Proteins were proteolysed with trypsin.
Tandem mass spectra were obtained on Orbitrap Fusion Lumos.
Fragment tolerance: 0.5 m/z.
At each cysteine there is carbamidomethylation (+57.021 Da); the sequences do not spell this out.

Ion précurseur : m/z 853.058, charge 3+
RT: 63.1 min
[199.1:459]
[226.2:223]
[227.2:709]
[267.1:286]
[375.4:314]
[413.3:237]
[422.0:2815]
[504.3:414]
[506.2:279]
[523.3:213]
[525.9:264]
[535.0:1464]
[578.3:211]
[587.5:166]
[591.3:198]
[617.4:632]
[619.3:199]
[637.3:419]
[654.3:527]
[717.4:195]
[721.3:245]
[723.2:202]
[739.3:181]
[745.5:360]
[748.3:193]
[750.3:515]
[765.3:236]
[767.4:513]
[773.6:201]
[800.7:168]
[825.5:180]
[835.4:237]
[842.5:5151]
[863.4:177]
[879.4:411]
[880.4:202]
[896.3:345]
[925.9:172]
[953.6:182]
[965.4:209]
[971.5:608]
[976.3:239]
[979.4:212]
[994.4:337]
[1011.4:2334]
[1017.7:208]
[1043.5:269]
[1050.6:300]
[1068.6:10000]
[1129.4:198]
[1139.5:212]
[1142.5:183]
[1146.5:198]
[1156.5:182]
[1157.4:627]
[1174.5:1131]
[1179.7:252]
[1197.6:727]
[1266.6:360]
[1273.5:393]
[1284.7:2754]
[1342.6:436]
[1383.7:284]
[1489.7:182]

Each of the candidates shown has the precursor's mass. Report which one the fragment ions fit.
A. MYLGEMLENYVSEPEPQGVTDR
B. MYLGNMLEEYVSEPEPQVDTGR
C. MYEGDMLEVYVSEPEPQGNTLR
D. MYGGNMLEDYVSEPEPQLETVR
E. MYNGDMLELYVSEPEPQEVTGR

Selected: D, MYGGNMLEDYVSEPEPQLETVR. b and y ions that find a matching peak: 1 for A, 1 for B, 5 for C, 22 for D and 2 for E.

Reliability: high, 99%
Interpreted peaks:
mz,ion
267.1,a2
375.4,y3
422.0,y7++
504.3,y4
506.2,b5-NH3
523.3,b5
535.0,y9++
617.4,y5
654.3,b6
745.5,y6
750.3,b7-NH3
767.4,b7
842.5,y7
879.4,b8-NH3
880.4,b8-NH3 M+1
896.3,b8
971.5,y8
994.4,b9-NH3
1011.4,b9
1050.6,y9-H2O
1068.6,y9
1157.4,b10-NH3
1174.5,b10
1179.7,y10-H2O
1197.6,y10
1266.6,y11-H2O
1273.5,b11
1284.7,y11
1342.6,b12-H2O
1383.7,y12
1489.7,b13